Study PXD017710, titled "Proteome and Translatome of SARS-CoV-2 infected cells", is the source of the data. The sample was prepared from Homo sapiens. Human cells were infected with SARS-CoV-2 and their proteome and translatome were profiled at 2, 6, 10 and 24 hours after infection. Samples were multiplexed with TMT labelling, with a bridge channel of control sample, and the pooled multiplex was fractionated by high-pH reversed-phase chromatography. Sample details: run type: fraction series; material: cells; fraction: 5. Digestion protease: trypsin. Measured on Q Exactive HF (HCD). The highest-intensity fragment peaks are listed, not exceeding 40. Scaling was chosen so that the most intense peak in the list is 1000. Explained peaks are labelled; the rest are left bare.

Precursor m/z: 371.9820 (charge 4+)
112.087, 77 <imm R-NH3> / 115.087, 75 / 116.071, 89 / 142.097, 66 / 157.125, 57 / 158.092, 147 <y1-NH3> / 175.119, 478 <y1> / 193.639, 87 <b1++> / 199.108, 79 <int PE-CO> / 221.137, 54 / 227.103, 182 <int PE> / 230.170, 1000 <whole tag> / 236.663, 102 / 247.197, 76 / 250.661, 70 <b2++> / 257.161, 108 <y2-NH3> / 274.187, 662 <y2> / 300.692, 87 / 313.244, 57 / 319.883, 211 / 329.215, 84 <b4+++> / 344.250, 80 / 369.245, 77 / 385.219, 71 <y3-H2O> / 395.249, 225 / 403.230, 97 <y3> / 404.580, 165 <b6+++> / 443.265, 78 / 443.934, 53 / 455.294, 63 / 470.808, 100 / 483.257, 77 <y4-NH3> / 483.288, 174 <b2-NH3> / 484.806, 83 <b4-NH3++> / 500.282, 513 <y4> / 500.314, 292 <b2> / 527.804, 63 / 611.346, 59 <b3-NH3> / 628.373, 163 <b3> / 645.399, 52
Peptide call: [TMT6plex]-RNQK[TMT6plex]PEVR
Confidence in the match: 0.99
Mods: a TMT 6/10/11-plex tag on the N-terminus and a TMT 6/10/11-plex tag on K4
Formula: C58[13C]8H115N19[15N]2O17
Precursor mass error: +0.0 ppm
Matched intensity: 74%
Protein's organism: Homo sapiens
Neutral mass: 1483.899 Da
Order not fixed by the main ion series: none